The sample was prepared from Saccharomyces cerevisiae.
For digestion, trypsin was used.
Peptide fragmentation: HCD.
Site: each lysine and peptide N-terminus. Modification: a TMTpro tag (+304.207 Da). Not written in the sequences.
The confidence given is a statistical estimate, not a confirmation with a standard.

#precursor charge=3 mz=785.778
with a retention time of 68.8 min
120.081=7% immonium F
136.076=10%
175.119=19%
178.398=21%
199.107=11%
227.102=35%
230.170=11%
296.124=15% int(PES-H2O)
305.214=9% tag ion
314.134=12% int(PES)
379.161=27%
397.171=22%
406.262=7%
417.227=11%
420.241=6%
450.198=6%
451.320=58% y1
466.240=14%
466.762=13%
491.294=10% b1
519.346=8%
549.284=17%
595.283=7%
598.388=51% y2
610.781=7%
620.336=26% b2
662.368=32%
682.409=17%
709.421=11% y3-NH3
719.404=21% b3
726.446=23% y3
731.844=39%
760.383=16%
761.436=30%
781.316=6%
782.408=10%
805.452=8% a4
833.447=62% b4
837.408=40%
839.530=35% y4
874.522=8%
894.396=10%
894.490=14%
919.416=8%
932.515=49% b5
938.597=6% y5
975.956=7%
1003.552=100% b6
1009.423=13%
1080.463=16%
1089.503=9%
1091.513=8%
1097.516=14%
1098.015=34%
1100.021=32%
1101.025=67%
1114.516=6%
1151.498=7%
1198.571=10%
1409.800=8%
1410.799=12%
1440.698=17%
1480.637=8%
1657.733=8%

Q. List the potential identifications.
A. WEVNVAPESTVLQFK, probability 99%

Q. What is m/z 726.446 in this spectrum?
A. The peak at m/z 726.446 is the ion y3, which here means the last 3 residues (QFK), charge 1+.